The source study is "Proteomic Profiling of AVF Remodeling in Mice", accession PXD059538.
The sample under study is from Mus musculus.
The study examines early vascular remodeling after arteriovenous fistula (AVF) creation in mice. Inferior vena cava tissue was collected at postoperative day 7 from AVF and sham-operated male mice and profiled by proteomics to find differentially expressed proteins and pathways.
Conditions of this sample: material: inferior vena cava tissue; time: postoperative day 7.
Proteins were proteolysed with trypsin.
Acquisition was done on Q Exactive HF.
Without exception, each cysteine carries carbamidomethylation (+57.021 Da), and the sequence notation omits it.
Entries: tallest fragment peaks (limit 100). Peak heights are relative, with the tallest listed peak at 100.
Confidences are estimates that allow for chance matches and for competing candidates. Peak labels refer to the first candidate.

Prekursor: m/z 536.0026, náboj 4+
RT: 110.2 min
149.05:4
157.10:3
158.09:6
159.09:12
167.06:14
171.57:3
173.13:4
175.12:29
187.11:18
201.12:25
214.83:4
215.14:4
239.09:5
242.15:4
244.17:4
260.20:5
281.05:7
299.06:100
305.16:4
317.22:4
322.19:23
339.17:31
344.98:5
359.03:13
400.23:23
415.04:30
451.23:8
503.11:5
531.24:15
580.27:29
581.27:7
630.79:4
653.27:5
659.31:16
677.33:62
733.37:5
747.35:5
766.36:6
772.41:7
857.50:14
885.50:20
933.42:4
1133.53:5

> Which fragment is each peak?
y1 = 175.12; y2 = 322.19; y3 = 451.23; y4 = 580.27; y5 = 677.33; y5(2+) = 339.17; b2 = 157.10; b8 = 933.42; b9(2+) = 531.24; b11(2+) = 630.79; b12(2+) = 659.31; y1-17 = 158.09; y2-17 = 305.16

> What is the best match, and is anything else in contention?
GVMEHLEHQAQGFPEEFR
Confidence: almost certain, 99%

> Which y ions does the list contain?
y1, y2, y3, y4 and y5.